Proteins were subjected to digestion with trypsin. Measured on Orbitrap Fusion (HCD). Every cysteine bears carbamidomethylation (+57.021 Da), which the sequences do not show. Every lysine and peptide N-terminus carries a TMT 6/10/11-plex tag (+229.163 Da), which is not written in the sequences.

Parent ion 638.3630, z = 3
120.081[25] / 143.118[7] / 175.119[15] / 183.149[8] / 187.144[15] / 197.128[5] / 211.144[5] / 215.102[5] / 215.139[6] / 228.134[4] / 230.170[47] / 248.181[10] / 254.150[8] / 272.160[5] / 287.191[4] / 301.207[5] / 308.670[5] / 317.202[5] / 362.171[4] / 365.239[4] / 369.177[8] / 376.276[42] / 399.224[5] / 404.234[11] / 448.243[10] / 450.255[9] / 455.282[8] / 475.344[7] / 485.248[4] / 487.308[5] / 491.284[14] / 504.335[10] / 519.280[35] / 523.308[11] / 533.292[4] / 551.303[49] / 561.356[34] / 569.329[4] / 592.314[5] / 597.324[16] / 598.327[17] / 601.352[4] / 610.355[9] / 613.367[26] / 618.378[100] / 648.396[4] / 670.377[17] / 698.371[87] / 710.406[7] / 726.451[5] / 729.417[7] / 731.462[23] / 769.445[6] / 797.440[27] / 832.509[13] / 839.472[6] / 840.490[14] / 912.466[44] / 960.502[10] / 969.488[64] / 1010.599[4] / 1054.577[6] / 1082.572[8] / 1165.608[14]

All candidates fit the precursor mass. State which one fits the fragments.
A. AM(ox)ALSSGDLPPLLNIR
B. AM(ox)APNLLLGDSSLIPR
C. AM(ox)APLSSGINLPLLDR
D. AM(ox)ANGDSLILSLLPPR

AM(ox)APLSSGINLPLLDR, candidate C. b and y ions matched to peaks: 4 for A, 4 for B, 10 for C and 4 for D.

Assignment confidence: very high
Fragment annotation: 175.119 = y1; 230.170 = tag ion; 301.207 = b1; 448.243 = b2; 455.282 = b3-CH4SO; 491.284 = a3; 519.280 = b3; 598.327 = b4-H2O; 613.367 = y5; 726.451 = y6; 729.417 = b5; 840.490 = y7; 960.502 = b8; 1010.599 = y9
Likely interfering peptide: SSFFVNGLTLGGQK/3 at m/z 638.37, with 376.276 = y1; 404.234 = b2; 504.335 = y2; 551.303 = b3; 561.356 = y3; 618.378 = y4; 698.371 = b4; 731.462 = y5; 797.440 = b5; 832.509 = y6